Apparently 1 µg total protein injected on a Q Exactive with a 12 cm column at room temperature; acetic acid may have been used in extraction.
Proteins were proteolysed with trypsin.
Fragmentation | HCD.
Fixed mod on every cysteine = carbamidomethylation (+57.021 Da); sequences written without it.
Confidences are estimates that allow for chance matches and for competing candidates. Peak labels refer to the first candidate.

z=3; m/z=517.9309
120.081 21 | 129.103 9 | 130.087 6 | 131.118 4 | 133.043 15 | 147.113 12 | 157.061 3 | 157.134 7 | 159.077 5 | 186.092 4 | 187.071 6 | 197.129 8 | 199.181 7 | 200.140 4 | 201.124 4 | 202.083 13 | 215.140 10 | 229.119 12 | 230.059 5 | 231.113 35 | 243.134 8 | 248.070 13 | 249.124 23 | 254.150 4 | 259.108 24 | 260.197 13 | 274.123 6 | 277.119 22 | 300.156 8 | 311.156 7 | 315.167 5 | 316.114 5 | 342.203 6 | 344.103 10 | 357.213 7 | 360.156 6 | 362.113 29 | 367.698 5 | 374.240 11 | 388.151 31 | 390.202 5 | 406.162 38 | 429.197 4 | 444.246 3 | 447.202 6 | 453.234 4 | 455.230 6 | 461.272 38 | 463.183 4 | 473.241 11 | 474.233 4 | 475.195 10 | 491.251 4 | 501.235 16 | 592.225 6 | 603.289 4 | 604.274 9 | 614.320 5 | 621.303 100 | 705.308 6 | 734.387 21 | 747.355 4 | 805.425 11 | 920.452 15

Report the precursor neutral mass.
Neutral mass = 3 × (m/z − 1.00728) = 1550.771 Da.

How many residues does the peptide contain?
13 residues in total.

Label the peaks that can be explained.
120.081 imm(F)
129.103 y1-H2O
130.087 y1-NH3
133.043 imm(C(cam))
147.113 y1
159.077 int DA-CO
187.071 int DA
201.124 int ID-CO
202.083 int SN
215.140 int EI-CO
229.119 int ID
230.059 int CS-H2O
243.134 int EI
248.070 int CS
249.124 a2
259.108 b2-H2O
260.197 y2
274.123 int LC
277.119 b2
300.156 int IDA
311.156 y5^2
315.167 int SNL
342.203 int IID
344.103 int CSN-H2O
357.213 y3-NH3
362.113 int CSN
367.698 y6^2
374.240 y3
388.151 b3-H2O
390.202 int FEI
406.162 b3
444.246 y4-NH3
461.272 y4
475.195 int LCSN
501.235 b4-H2O
603.289 y5-H2O
604.274 y5-NH3
614.320 b5-H2O
621.303 y5
734.387 y6
747.355 b6
805.425 y7
920.452 y8

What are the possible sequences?
EFEIIDALCSNLK, 99%

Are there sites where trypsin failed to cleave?
Missed sites: 0.

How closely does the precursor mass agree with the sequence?
Expected m/z 517.9290; deviation +3.7 ppm.